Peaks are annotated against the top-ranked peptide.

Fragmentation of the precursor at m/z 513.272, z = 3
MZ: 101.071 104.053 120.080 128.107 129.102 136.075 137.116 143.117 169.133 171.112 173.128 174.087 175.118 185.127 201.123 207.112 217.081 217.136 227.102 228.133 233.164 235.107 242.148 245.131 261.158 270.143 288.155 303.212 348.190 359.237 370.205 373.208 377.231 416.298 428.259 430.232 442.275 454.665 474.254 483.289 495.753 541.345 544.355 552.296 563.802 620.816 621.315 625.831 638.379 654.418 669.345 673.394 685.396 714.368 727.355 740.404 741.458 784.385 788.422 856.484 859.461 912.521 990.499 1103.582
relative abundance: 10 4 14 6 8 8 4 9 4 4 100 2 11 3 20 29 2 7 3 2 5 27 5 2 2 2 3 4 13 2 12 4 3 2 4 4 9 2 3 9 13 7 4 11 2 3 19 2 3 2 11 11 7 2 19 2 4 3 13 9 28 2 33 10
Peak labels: [(175.118, "y1 +R"), (303.212, "y2 +K"), (416.298, "y3 +L"), (544.355, "y4 +Q"), (673.394, "y5 +E"), (788.422, "y6 +D"), (859.461, "y7 +A"), (430.232, "y7++"), (990.499, "y8 +M"), (495.753, "y8++"), (1103.582, "y9 +I"), (552.296, "y9++"), (625.831, "y10++ +F"), (669.345, "y11++ +S"), (201.123, "b2 +TV"), (288.155, "b3 +S"), (270.143, "b3-H2O"), (173.128, "a2"), (207.112, "int(SF-CO)"), (217.136, "int(IM-CO)"), (233.164, "int(FI-CO)"), (235.107, "int(SF)"), (242.148, "int(QL)"), (245.131, "int(IM)"), (261.158, "int(FI)"), (348.190, "int(SFI)"), (101.071, "imm Q"), (104.053, "imm M"), (120.080, "imm F")]
Proposed sequence: TVSFIMADEQLKR
Confidence: almost certain, 99%
Lower-ranked matches: none in contention
PTMs: none
Bonds covered: 11 of 12
From protein: TELO2-interacting protein 1 homolog (TTI1, O43156)
Position in protein: 242-254
Observed mass: 1536.794 Da
Stretches of unproven order: T1-V2

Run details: In terms of species, the sample is from Homo sapiens. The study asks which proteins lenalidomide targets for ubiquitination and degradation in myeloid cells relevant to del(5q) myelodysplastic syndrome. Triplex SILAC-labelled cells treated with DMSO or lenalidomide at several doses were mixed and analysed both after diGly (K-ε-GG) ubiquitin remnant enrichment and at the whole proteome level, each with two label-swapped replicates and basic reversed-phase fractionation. Sample details: extract: whole proteome; method: triplex SILAC (light/medium/heavy), basic reversed-phase fractionation, Q Exactive; silac mix: light lenalidomide 1 uM, medium lenalidomide 10 uM, heavy DMSO; fraction: 07. For digestion, trypsin was used. Tandem mass spectra were obtained by HCD.